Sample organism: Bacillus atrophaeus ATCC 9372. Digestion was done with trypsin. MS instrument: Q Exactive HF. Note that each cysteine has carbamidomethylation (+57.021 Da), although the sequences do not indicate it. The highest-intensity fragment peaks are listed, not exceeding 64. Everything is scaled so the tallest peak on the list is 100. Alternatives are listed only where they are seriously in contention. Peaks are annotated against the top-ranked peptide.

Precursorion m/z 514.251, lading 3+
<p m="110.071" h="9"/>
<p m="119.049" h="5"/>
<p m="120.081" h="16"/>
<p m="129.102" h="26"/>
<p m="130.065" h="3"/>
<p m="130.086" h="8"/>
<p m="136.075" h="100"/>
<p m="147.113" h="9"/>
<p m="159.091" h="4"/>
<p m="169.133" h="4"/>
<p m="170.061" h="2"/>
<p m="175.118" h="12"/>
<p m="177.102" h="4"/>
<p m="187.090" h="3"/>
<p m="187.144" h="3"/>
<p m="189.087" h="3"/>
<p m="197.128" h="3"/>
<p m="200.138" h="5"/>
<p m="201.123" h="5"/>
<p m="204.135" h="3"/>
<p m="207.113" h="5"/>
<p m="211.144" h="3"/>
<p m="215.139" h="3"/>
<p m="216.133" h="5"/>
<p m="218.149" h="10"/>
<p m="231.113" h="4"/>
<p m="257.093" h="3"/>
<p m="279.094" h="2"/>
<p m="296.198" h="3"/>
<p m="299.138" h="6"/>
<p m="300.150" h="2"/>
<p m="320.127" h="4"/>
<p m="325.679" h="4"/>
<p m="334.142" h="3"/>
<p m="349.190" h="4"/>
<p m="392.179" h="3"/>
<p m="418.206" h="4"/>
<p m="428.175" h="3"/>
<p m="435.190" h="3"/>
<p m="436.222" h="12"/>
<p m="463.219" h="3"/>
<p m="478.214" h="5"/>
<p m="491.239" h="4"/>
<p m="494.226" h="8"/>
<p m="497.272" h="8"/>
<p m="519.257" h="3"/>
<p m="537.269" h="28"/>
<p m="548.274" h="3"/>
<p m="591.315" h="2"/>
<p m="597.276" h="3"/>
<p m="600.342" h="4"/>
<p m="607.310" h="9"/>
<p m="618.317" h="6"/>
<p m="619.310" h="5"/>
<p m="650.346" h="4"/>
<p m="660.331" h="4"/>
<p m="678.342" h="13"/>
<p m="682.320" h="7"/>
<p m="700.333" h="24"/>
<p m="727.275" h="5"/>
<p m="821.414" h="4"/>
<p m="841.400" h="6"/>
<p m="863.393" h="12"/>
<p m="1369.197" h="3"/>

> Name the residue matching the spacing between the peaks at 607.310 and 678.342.
Difference 71.032, in line with alanine (A) (residue mass 71.037).

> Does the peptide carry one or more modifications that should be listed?
No, none.

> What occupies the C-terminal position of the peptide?
Lysine (K).

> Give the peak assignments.
y1 +K 147.11 | y2 +A 218.15 | y3 +M 349.19 | y4 +S 436.22 | y5 +T 537.27 | y6 +Y 700.33 | y7 +Y 863.39 | b2 +SK 216.13 | b4 +YD 494.23 | b5 +L 607.31 | b6 +A 678.34 | b7 +Y 841.40 | y1-H2O 129.10 | y1-NH3 130.09 | y2-H2O 200.14 | y2-NH3 201.12 | y4-H2O 418.21 | y5-H2O 519.26 | y6-H2O 682.32 | b6-H2O 660.33 | a6 650.35 | int(TS) 189.09 | int(TSM) 320.13 | int(YDL) 392.18 | int(YDLA) 463.22 | Imm-Y 136.08

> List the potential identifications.
SKYDLAYYTSMAK (99%)